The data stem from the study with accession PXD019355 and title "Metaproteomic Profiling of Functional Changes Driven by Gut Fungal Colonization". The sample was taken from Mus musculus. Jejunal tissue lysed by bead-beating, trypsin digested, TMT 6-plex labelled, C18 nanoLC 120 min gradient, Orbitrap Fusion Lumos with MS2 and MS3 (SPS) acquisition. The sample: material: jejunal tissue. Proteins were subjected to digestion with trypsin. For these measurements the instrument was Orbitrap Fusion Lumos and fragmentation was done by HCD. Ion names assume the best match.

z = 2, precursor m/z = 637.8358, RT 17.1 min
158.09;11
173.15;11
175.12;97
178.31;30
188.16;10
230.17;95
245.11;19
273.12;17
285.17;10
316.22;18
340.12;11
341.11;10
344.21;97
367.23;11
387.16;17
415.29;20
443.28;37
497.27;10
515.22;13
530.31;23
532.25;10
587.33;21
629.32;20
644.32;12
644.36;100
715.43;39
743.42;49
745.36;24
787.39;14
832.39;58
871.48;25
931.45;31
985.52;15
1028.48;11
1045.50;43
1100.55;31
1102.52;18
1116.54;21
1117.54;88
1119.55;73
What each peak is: y1 at 175.12 | y4 at 532.25 | y7 at 745.36 | y8 at 832.39 | y9 at 931.45 | b1 at 344.21 | b2 at 443.28 | b3 at 530.31 | b4 at 587.33 | b5 at 644.36 | b6 at 743.42 | b7 at 871.48 | b8 at 985.52 | b9 at 1100.55 | y1-NH3 at 158.09 | y2-NH3 at 273.12 | y3-NH3 at 387.16 | y4-NH3 at 515.22 | a1 at 316.22 | a2 at 415.29 | a6 at 715.43 | parent-NH3++ at 629.32 | cleaved tag at 230.17
Best match: [+229.1629]-NVSGGVQNDR
Probability: 0.99
Molecular formula: C48[13C]4H88N17[15N]O19
Monoisotopic mass: 1273.6578 Da
Explained intensity: 68%
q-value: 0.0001
Order taken from the database: none